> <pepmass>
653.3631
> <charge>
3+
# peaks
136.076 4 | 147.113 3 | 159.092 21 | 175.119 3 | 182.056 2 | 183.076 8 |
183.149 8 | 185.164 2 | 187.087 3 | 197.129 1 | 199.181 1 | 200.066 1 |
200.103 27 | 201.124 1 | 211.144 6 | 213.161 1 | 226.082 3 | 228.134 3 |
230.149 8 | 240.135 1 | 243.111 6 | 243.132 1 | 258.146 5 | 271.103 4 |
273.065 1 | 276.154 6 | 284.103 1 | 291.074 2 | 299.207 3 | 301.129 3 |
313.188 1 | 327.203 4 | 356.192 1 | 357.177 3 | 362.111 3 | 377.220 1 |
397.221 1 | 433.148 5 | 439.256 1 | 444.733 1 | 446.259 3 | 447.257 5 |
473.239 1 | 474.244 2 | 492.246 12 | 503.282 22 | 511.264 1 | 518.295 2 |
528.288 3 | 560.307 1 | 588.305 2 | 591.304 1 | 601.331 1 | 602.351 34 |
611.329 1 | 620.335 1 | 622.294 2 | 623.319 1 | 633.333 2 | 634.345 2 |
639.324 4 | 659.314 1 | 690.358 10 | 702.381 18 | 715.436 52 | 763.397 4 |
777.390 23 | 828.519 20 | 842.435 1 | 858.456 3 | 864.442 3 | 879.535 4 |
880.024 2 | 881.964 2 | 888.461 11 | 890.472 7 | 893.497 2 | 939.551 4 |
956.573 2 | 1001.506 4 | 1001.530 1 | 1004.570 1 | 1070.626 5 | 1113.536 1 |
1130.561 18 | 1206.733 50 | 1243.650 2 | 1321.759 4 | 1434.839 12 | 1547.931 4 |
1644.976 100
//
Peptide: TKFDPLWNQIIVGGIEK
Probability correct: 99%
Alternatives: n/a
Calculated mass: 1957.0673 Da
Precursor error: +0.1 ppm
Share of listed intensity explained: 42%
Backbone bonds with an ion: 13 of 16
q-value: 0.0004
Species: Nematostella vectensis
Neutral mass: 1957.067 Da
Order not shown by the fragments: T1-K2, P5-L6, G14-I15
Fragment assignments: 715.436 is y7, 602.351 is y6, 503.282 is y5, 159.092 is imm W, 828.519 is y8, 1130.561 is b9, 702.381 is b6, 492.246 is b4, 888.461 is b7, 230.149 is b2, 276.154 is y2, 1070.626 is y10, 258.146 is y2-18, 327.203 is IVGG internal, 639.324 is PLWNQ internal, 939.551 is y9-17, 147.113 is y1, 446.259 is y4, 357.177 is GGIE internal, 228.134 is GGI internal, 1243.650 is b10, 956.573 is y9, 620.335 is y11-17^2+, 444.733 is b7^2+, 1113.536 is b9-17, 511.264 is PLWN internal, 397.221 is PLW internal, 473.239 is FDPL internal, 356.192 is NQI internal, 377.220 is b3

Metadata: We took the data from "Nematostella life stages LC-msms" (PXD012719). Source organism: Nematostella vectensis. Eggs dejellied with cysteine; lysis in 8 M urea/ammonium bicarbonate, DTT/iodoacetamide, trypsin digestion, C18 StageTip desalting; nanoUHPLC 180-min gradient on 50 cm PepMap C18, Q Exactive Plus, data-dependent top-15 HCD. For digestion, trypsin was used. Fragment peaks have been charge-reduced to 1+ wherever their charge could be determined.